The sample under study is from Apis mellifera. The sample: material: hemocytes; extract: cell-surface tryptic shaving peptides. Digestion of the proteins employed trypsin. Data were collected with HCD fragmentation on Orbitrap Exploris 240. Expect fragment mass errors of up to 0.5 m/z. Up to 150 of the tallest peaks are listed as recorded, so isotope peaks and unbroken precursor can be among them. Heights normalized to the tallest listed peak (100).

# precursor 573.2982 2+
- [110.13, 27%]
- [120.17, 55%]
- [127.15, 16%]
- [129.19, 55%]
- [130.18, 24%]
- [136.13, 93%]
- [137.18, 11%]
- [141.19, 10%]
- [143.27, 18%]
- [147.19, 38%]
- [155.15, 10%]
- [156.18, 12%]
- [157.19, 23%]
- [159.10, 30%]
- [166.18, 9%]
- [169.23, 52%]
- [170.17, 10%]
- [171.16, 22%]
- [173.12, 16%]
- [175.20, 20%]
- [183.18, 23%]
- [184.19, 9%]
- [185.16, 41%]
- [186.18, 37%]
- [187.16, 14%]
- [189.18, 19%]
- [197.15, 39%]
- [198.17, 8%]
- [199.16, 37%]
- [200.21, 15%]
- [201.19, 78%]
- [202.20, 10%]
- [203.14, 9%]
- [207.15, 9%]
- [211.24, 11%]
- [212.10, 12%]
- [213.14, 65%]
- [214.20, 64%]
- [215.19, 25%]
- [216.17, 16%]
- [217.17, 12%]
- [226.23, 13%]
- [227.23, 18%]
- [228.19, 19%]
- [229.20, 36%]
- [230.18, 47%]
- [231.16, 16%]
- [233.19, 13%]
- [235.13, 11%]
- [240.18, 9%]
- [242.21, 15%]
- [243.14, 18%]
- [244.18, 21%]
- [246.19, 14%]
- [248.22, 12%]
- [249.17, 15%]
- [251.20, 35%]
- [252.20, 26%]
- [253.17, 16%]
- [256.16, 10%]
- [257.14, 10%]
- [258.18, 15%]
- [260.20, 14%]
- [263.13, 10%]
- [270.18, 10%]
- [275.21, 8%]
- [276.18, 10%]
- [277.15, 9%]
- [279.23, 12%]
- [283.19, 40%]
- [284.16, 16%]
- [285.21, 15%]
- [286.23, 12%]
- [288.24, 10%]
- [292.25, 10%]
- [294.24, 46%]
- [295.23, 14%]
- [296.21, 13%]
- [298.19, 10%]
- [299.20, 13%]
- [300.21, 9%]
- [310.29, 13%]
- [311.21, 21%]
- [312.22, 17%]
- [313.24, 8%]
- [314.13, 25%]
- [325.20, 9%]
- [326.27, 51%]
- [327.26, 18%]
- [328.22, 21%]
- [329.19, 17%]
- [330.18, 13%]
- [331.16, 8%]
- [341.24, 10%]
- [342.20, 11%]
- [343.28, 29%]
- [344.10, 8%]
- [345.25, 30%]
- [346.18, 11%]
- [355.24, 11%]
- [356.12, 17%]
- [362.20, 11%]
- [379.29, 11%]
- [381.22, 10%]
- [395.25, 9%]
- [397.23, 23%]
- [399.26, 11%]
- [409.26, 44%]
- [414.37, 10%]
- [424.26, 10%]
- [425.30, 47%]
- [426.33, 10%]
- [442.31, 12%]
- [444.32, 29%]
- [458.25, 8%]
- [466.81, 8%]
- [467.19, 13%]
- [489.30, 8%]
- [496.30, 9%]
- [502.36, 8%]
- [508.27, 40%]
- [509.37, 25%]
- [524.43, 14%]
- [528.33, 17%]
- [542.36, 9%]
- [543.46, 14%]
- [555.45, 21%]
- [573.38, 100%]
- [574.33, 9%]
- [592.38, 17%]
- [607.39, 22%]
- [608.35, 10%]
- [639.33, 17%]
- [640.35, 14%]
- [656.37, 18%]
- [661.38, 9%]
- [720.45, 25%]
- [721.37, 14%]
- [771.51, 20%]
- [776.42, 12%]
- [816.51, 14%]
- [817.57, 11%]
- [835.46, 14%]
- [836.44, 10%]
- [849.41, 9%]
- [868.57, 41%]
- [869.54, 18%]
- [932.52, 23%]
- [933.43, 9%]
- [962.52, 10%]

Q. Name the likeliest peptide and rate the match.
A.
1. VNPDLVVDM[Oxidation]K - confident, 99%

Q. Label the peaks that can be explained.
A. 147.19 -> y1 | 294.24 -> y2 | 409.26 -> y3 | 508.27 -> y4 | 607.39 -> y5 | 720.45 -> y6 | 835.46 -> y7 | 932.52 -> y8 | 311.21 -> b3 | 129.19 -> y1-H2O | 276.18 -> y2-H2O | 197.15 -> b2-NH3 | 283.19 -> a3 | 608.35 -> y5 isotope | 721.37 -> y6 isotope | 933.43 -> y8 isotope

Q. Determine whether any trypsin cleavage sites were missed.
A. The peptide contains none.